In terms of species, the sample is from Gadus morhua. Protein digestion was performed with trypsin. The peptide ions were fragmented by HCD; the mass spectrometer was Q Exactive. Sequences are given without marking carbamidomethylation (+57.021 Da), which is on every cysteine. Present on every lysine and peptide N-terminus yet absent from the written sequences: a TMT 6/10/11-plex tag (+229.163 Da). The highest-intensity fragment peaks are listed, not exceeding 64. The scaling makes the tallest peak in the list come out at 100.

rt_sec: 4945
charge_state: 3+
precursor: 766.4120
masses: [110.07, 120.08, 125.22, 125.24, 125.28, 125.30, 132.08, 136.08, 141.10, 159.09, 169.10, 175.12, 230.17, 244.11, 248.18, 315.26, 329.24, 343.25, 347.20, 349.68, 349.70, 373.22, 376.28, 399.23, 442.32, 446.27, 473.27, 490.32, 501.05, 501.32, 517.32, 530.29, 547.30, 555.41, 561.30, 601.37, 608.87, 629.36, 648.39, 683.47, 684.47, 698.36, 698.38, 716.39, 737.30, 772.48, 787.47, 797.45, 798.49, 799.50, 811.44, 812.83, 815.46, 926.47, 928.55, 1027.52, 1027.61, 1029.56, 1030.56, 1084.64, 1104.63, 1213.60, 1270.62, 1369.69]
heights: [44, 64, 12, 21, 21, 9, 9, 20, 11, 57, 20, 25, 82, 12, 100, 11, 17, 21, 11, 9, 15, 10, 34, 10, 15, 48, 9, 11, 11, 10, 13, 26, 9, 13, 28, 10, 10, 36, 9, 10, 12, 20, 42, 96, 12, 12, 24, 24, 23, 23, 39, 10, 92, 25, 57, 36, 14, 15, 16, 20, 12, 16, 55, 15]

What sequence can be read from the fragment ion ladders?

A precursor at m/z 766.4120 with charge 3+ means a neutral mass of 2296.214 Da.

The y ions, taken from the C-terminus, build up from water plus a proton (19.018):
y1 175.12: +156.10 = R
y3 347.20: +172.08 = possibly A + T (order not shown)
y4 446.27: +99.07 = V
y5 561.30: +115.03 = D
y6 698.36: +137.06 = H
y7 811.44: +113.08 = L/I
y8 926.47: +115.03 = D
y9 1027.52: +101.05 = T
y10 1213.60: +186.08 = W
y11 1270.62: +57.02 = G
y12 1369.69: +99.07 = V
From the last y ion to the whole peptide (MH+): 927.53 = a stretch that the mass alone does not identify

The b series goes from the N-terminus, and its starting value is a proton (1.007):
b2 473.27: +472.26 = possibly D + Q, or E + N, or G + W, after taking off the terminal +229.16 (order not shown)
b3 530.29: +57.02 = G
b4 629.36: +99.07 = V
b5 716.39: +87.03 = S
b6 815.46: +99.07 = V
b7 928.55: +113.09 = L/I
b8 1027.61: +99.06 = V
b9 1084.64: +57.03 = G

From these steps alone: (472.26 Da)GVSVLVGWTDLHDV(172.08 Da)R. Mass does not tell L from I, so L stands for either.

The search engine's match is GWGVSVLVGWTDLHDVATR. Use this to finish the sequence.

472.26 Da is [TMT6plex]-GW, whose residues add up to 472.264.
172.08 Da is AT, whose residues add up to 172.085.
The whole peptide comes to 2296.217 Da, against 2296.214 measured.

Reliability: near certain, 99%
Fragment ions:
y1	175.12
y3	347.20
y4	446.27
y5	561.30
y6	698.36
y6^2	349.68
y7	811.44
y8	926.47
y9	1027.52
y10	1213.60
y11	1270.62
y12	1369.69
b2	473.27
b3	530.29
b4	629.36
b5	716.39
b6	815.46
b7	928.55
b8	1027.61
b9	1084.64
b5-H2O	698.38
b6-H2O	797.45
a4	601.37
a6	787.47
int(WG)	244.11
imm(H)	110.07
imm(W)	159.09
tag ion	230.17